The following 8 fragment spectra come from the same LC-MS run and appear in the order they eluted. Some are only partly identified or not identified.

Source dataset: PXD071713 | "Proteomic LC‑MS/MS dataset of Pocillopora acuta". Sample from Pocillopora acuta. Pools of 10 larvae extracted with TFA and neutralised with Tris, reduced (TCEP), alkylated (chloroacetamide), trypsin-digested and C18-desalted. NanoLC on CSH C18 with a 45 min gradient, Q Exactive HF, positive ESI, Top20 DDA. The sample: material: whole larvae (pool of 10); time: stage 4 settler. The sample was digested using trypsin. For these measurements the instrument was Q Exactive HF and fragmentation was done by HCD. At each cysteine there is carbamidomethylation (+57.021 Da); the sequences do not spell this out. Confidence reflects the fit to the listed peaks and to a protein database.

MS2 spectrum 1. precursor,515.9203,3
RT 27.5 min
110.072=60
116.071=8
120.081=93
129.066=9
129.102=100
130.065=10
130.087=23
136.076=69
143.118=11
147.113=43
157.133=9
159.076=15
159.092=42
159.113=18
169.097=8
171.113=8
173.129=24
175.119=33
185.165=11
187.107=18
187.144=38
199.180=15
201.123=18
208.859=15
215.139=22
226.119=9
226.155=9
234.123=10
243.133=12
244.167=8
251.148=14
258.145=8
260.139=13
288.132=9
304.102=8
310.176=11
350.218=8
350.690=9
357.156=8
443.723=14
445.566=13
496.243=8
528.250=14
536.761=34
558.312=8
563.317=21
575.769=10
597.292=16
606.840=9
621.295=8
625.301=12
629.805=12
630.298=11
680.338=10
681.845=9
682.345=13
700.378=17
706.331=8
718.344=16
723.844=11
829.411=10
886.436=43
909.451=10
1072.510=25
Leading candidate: VSTWWGEHSTISR (0.99)
Chemical formula: C69H100N20O21
Bond coverage: 9 of 12
From protein: FERM domain-containing protein (PMEA_00008696, A0AAU9WPV4)
Stretches of unproven order: S9-S12
Fragment ions: 110.072: H immonium, 886.436: y(8), 159.092: W immonium, 536.761: y(9)++, 175.119: y(1), 1072.510: y(9), 563.317: y(5), 187.107: b(2), 159.113: a(2), 700.378: y(6), 443.723: y(8)++, 528.250: y(9)-NH3++, 629.805: y(10)++, 723.844: y(12)++, 829.411: y(7), 680.338: y(11)++, 350.690: y(6)++, 169.097: b(2)-H2O, 621.295: y(10)-NH3++

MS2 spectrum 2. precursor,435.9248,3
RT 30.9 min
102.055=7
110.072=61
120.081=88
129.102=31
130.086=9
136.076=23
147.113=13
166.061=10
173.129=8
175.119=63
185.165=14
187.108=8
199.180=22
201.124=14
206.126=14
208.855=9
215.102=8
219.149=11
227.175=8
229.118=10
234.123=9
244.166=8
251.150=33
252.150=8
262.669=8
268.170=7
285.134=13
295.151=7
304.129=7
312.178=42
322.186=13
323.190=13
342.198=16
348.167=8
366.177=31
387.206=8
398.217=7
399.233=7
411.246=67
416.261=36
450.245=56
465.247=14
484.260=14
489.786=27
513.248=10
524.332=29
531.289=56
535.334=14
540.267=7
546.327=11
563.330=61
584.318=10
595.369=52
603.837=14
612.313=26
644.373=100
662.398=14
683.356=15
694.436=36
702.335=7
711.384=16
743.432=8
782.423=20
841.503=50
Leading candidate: IHAQLVLDQLR (0.99)
Chemical formula: C58H100N18O16
Bond coverage: 8 of 10
Stretches of unproven order: I1-H2, Q9-L10
Fragment ions: 644.373: y(5), 175.119: y(1), 563.330: b(5), 110.072: H immonium, 450.245: b(4), 531.289: y(4), 416.261: y(3), 251.150: b(2), 535.334: a(5), 662.398: b(6), 323.190: b(6)-NH3++, 322.186: b(3), 399.233: y(3)-NH3

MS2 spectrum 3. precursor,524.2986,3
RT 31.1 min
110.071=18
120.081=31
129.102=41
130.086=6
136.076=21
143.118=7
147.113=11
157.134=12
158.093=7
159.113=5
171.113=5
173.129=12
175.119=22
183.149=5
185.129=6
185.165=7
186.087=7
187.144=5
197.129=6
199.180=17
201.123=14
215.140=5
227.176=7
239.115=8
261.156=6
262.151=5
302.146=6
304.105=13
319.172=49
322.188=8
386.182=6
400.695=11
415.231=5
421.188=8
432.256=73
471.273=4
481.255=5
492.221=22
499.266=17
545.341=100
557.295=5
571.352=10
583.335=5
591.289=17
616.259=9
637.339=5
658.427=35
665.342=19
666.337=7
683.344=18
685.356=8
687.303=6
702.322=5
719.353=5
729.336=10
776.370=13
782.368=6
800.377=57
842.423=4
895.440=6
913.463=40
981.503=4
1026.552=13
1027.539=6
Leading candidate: LAKDEGADIILIGSR (0.99)
Chemical formula: C68H119N19O23
Bond coverage: 10 of 14
Stretches of unproven order: L1-A2, K3-E5, G6-A7
Fragment ions: 545.341: y(5), 432.256: y(4), 800.377: b(8), 319.172: y(3), 913.463: b(9), 658.427: y(6), 175.119: y(1), 199.180: int. II-CO, 1026.552: b(10), 157.134: a(2), 400.695: b(8)++, 685.356: b(7), 227.176: int. II, 158.093: y(1)-NH3, 143.118: int. IG-CO, 185.129: b(2), 302.146: y(3)-NH3, 782.368: b(8)-H2O, 415.231: y(4)-NH3, 262.151: y(2), 171.113: int. IG, 557.295: b(5)

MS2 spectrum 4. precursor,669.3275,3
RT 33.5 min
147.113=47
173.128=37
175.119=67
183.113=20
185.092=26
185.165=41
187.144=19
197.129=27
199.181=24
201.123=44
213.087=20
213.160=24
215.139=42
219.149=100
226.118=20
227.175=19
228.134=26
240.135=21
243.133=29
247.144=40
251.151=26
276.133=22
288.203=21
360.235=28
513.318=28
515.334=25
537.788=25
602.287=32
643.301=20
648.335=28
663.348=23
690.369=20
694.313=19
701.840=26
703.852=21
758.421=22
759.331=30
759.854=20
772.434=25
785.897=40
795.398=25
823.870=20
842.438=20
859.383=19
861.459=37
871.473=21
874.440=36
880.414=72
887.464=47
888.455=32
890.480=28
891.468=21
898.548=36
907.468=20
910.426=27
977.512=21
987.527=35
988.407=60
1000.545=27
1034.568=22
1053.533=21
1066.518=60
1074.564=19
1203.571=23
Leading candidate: FVLEDGAAHGVDSSDLAFR (0.90)
Chemical formula: C88H132N24O30
Bond coverage: 8 of 18
From protein: Tr-type G domain-containing protein (pdam_00023159, A0A3M6US64)
Stretches of unproven order: F1-V2, E4-D5, G6-A8, G10-V11, S13-F18
Fragment ions: 219.149: a(2), 880.414: y(17)++, 175.119: y(1), 1066.518: y(10), 247.144: b(2), 602.287: y(11)++, 910.426: y(8), 701.840: y(14)++, 795.398: y(7), 1203.571: y(11), 823.870: y(16)++, 643.301: b(6)-H2O

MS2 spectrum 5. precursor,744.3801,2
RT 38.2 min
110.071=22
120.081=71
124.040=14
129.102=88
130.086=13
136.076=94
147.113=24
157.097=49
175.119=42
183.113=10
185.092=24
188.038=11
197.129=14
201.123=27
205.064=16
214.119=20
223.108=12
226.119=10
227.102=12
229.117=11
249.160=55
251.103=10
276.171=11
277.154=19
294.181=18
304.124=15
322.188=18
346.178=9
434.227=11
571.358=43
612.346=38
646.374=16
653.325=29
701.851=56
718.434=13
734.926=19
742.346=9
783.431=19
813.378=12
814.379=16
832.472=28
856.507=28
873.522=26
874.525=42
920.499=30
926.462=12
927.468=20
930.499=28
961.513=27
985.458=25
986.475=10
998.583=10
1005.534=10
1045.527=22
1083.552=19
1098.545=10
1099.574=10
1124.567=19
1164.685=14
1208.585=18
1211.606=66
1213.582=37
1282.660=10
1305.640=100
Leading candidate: KDSNFNVFLEFK (0.60)
Fragment ions: 129.102: y(1)-H2O, 120.081: F immonium, 147.113: y(1), 277.154: y(2)-NH3, 294.181: y(2), 130.086: y(1)-NH3, 227.102: b(2)-NH3, 276.171: y(2)-H2O, 226.119: b(2)-H2O

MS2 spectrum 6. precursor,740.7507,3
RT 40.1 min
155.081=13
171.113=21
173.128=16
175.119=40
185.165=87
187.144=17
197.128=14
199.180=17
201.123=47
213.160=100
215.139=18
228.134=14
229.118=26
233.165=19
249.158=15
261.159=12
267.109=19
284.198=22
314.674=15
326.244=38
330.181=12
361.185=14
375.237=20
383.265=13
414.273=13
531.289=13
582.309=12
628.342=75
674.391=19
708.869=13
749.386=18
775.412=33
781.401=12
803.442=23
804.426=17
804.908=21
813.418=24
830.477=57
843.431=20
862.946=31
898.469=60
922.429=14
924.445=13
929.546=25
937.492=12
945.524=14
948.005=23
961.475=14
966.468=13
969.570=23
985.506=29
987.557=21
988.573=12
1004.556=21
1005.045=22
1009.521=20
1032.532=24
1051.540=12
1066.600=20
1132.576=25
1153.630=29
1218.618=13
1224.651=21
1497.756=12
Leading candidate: IVLVAVQDSAASHVGVALDSLR (0.99)
Chemical formula: C97H166N28O31
Bond coverage: 14 of 21
Stretches of unproven order: I1-V2, D8-A10, G15-V16, A17-D19, S20-L21
Fragment ions: 213.160: b(2), 185.165: a(2), 898.469: y(18)++, 830.477: y(8), 201.123: int. SL, 175.119: y(1), 326.244: b(3), 862.946: y(17)++, 1153.630: y(11), 229.118: int. LD, 929.546: y(9), 813.418: y(16)++, 948.005: y(19)++, 284.198: int. LVA, 1224.651: y(12), 804.908: y(16)-NH3++, 171.113: int. VA, 1004.556: y(20)++, 1066.600: y(10), 375.237: y(3), 674.391: y(6), 749.386: y(15)++, 804.426: y(16)-H2O++, 173.128: int. SL-CO, 228.134: int. VQ, 383.265: int. VLVA, 1497.756: y(15)

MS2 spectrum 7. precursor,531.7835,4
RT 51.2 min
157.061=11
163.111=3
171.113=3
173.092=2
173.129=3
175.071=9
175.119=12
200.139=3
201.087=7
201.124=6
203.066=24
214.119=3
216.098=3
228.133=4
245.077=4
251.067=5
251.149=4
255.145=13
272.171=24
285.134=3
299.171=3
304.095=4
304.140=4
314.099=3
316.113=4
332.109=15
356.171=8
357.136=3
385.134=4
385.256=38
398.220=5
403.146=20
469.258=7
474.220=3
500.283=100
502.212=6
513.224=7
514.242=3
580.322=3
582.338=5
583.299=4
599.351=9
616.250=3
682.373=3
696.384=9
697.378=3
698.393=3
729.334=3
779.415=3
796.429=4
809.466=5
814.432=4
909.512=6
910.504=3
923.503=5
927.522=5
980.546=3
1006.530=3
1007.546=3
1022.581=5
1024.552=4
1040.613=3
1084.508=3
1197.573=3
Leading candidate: SDEAVNLAFHILNTVDIPR (0.99)
Chemical formula: C94H150N26O30
Bond coverage: 14 of 18
Stretches of unproven order: S1-D2, A8-H10, N13-T14
Fragment ions: 500.283: y(4), 385.256: y(3), 203.066: b(2), 272.171: y(2), 403.146: b(4), 332.109: b(3), 255.145: y(2)-NH3, 175.119: y(1), 599.351: y(5), 175.071: a(2), 356.171: int. AFH, 469.258: int. LAFH, 201.087: int. EA, 201.124: int. TV, 502.212: b(5), 909.512: y(8)-H2O, 1022.581: y(9)-H2O, 927.522: y(8), 398.220: int. FHI, 316.113: int. DEA, 796.429: y(7)-H2O, 251.149: int. HI, 228.133: int. NL, 385.134: b(4)-H2O, 245.077: int. DE, 814.432: y(7), 1197.573: b(11), 285.134: int. FH, 729.334: b(7), 910.504: y(8)-NH3, 216.098: int. NT, 214.119: int. VN, 580.322: y(10)-H2O++, 1040.613: y(9), 616.250: b(6), 299.171: int. NLA, 173.129: int. TV-CO, 1084.508: b(10), 200.139: int. NL-CO, 171.113: int. AV, 314.099: b(3)-H2O, 474.220: a(5), 698.393: y(12)++, 173.092: int. EA-CO

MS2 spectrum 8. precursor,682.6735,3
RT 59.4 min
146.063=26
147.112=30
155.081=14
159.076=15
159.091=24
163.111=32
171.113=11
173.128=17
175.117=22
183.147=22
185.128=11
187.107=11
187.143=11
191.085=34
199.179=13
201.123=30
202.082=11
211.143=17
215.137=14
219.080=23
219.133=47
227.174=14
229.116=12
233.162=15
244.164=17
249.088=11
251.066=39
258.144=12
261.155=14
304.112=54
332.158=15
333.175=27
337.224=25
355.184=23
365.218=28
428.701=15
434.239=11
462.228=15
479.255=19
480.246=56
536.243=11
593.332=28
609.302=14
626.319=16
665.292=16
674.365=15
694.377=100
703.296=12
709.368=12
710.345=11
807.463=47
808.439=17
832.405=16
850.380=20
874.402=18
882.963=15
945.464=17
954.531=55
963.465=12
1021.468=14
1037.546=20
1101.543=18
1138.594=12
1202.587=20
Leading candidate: MSPGPINFTM[+15.9949]FLTLFGEK (0.98)
Chemical formula: C95H144N20O26S2
Bond coverage: 9 of 17
Stretches of unproven order: M1-S2, P3-T9, G16-E17
Fragment ions: 694.377: y(6), 480.246: y(4), 954.531: y(8), 807.463: y(7), 191.085: a(2), 147.112: y(1), 365.218: int. PGPI, 593.332: y(5), 333.175: y(3), 219.080: b(2), 945.464: b(9), 462.228: y(4)-H2O, 258.144: y(2)-H2O